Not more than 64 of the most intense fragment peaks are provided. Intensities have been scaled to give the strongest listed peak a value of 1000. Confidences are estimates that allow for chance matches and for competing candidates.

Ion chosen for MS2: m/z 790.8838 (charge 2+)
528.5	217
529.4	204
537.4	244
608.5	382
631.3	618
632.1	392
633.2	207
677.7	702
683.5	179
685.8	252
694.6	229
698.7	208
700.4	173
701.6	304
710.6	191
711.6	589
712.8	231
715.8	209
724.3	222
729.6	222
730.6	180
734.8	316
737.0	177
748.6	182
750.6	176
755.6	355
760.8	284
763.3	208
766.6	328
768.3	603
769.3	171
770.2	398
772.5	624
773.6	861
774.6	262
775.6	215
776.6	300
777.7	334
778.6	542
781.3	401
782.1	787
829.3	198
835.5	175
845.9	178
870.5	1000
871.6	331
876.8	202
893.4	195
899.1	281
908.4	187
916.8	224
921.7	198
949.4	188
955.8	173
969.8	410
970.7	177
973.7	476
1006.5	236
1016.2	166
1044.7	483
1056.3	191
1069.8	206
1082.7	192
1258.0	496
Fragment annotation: y6 at 537.4, y7 at 608.5, y8 at 755.6, y9 at 870.5, y10 at 969.8, y11 at 1082.7, b7 at 711.6, b9 at 973.7, b10 at 1044.7, b7-NH3 at 694.6, b9-H2O at 955.8, a7 at 683.5, p-H2O(2+) at 782.1, y9+i at 871.6, y10+i at 970.7
Candidate peptides:
- IQAGELVDFAGGVTGM(+15.99) | low, 45%

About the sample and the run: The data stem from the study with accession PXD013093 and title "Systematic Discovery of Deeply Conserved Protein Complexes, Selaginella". Origin (species): Selaginella moellendorffii. Recorded for this sample: run type: fraction series; material: green tissue; extract: native protein extract, size exclusion chromatography; fraction: SEC fraction 04. The digestion used trypsin. Spectra from Orbitrap Fusion Lumos. Fragment m/z values are accurate only to about 0.5.